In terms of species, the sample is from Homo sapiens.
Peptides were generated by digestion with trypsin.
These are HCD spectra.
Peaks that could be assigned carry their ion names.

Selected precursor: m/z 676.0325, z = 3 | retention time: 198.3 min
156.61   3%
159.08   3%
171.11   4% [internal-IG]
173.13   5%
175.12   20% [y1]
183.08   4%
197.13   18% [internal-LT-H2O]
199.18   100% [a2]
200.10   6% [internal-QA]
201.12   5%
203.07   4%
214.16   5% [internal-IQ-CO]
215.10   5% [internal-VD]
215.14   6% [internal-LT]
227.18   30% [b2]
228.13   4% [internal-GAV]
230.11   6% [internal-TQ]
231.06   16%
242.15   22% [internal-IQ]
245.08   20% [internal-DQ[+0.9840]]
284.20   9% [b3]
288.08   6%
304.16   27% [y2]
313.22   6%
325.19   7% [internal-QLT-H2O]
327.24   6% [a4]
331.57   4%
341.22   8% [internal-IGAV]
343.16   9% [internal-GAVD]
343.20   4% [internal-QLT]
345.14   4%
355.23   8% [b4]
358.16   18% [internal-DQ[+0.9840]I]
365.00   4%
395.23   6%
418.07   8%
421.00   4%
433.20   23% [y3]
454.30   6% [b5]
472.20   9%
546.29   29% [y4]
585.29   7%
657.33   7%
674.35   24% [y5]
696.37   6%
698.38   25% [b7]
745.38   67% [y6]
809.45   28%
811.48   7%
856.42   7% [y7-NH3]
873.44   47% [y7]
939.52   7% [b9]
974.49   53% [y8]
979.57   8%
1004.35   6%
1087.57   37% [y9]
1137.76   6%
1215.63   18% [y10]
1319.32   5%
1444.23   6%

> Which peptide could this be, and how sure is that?
IIGAVDQ[+0.9840]IQLTQAQLEER [99%]

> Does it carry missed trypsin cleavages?
It has none.